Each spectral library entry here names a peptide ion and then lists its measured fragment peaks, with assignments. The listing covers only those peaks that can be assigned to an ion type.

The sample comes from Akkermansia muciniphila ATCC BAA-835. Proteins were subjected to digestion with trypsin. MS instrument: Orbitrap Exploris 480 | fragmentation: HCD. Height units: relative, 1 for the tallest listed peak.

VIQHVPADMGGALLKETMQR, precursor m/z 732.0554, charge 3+
101.071:0.06 [Q immonium]
110.071:0.08 [H immonium]
175.119:0.08 [y1+]
185.165:0.09 [a2+]
209.140:0.07 [internal HV-CO]
213.159:0.04 [b2+]
237.135:0.10 [internal HV]
266.125:0.05 [internal QH]
284.124:0.05 [internal PAD]
341.219:0.05 [b3+]
365.193:0.07 [internal QHV]
396.704:0.03 [y6++]
450.283:0.07 [a4+]
453.248:0.04 [y7++]
478.277:0.20 [b4+]
509.793:0.02 [y8++]
535.266:0.07 [y4+]
549.352:0.07 [a5+]
553.275:0.04 [b11++]
577.345:0.24 [b5+]
588.795:0.03 [b12++]
602.336:0.02 [y11++]
618.649:0.05 [y17+++]
661.338:0.03 [y18+++]
664.308:0.15 [y5+]
667.848:0.10 [y12++]
699.030:0.03 [y19+++]
725.365:0.05 [y13++]
760.884:0.04 [y14++]
792.404:0.20 [y6+]
800.406:0.03 [y15-H2O++]
809.408:1.00 [y15++]
858.942:0.20 [y16++]
860.462:0.04 [b8+]
905.488:0.14 [y7+]
927.470:0.09 [y17++]
982.990:0.04 [y18-NH3++]
991.505:0.04 [b9+]
1018.574:0.07 [y8+]
1105.544:0.03 [b11+]
1146.625:0.03 [y10+]
1176.576:0.06 [b12+]
1203.655:0.07 [y11+]
1289.673:0.03 [b13+]
1334.697:0.03 [y12+]
1617.811:0.07 [y15+]
Estimated confidence: almost certain

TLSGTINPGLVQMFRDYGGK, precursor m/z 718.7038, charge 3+
101.071:0.08 [Q immonium]
104.053:0.04 [M immonium]
120.081:0.27 [F immonium]
129.102:0.14 [y1-H2O+]
130.086:0.04 [y1-NH3+]
136.076:0.04 [Y immonium]
147.113:0.07 [y1+]
155.082:0.06 [internal PG]
187.144:1.00 [a2+]
215.139:0.24 [b2+]
228.099:0.04 [internal SGT-H2O]
228.133:0.03 [internal IN]
246.109:0.08 [internal SGT]
261.157:0.04 [y3+]
341.182:0.07 [b4-H2O+]
359.191:0.03 [b4+]
424.219:0.10 [y4+]
685.848:0.03 [y12++]
695.351:0.03 [y6+]
725.375:0.03 [y13-H2O++]
725.867:0.03 [y13-NH3++]
734.375:0.50 [y13++]
782.891:0.04 [y14-NH3++]
791.396:0.24 [y14++]
842.419:0.06 [y7+]
847.938:0.09 [y15++]
898.460:0.05 [y16++]
926.974:0.09 [y17++]
938.470:0.04 [b17-H2O++]
961.486:0.08 [y18-H2O++]
961.991:0.13 [y18-H2O++ 13C]
970.489:0.42 [y18++]
973.454:0.07 [y8+]
1101.515:0.12 [y9+]
1200.586:0.12 [y10+]
1370.696:0.05 [y12+]
1467.743:0.23 [y13+]
1581.781:0.05 [y14+]
Estimated confidence: almost certain

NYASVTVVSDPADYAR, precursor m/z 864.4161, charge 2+
136.076:0.10 [Y immonium]
173.128:0.25 [internal VT-CO]
175.119:0.21 [y1+]
201.123:0.09 [internal VT]
250.119:0.27 [a2+]
278.113:0.40 [b2+]
349.150:0.30 [b3+]
409.221:0.17 [y3+]
418.171:0.24 [b4-H2O+]
436.183:0.12 [b4+]
517.243:0.13 [b5-H2O+]
618.288:0.08 [b6-H2O+]
692.336:1.00 [y6+]
807.363:0.12 [y7+]
894.395:0.39 [y8+]
993.463:0.67 [y9+]
1092.534:0.34 [y10+]
1193.579:0.66 [y11+]
1292.652:0.17 [y12+]
1379.677:0.27 [y13+]
1450.728:0.12 [y14+]
Estimated confidence: almost certain